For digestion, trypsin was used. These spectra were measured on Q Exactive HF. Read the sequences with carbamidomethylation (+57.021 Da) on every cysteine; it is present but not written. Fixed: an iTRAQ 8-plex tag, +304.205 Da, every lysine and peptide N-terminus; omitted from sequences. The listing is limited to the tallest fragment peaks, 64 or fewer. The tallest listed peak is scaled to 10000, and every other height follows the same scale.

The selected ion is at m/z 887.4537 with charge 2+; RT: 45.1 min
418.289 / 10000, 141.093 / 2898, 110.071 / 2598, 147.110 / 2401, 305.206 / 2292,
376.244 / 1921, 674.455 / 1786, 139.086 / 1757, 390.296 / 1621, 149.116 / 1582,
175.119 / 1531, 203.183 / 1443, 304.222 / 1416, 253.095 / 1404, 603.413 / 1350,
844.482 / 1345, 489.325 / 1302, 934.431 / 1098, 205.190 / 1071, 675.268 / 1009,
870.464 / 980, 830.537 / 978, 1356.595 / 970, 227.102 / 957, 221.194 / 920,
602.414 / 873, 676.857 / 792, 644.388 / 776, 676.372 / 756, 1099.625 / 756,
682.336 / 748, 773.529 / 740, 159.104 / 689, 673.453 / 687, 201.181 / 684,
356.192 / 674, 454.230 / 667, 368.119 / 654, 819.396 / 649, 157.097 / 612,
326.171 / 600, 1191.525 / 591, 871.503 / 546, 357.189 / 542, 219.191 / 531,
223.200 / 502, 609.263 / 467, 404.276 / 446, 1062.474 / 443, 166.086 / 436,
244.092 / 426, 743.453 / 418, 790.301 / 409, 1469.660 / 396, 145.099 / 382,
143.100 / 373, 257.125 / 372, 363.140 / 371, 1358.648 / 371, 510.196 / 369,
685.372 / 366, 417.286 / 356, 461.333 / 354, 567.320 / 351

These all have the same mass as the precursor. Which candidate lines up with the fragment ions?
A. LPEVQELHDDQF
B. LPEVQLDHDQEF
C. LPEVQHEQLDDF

Answer: B

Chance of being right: 99%
Peak annotations: 110.071 -> immonium H; 166.086 -> y1; 326.171 -> internal PEV; 368.119 -> internal DHD; 390.296 -> a1; 418.289 -> b1; 644.388 -> b3; 675.268 -> y5; 676.372 -> b9^2; 682.336 -> internal PEVQLD; 743.453 -> b4; 790.301 -> y6; 871.503 -> b5; 1099.625 -> b7; 1356.595 -> y11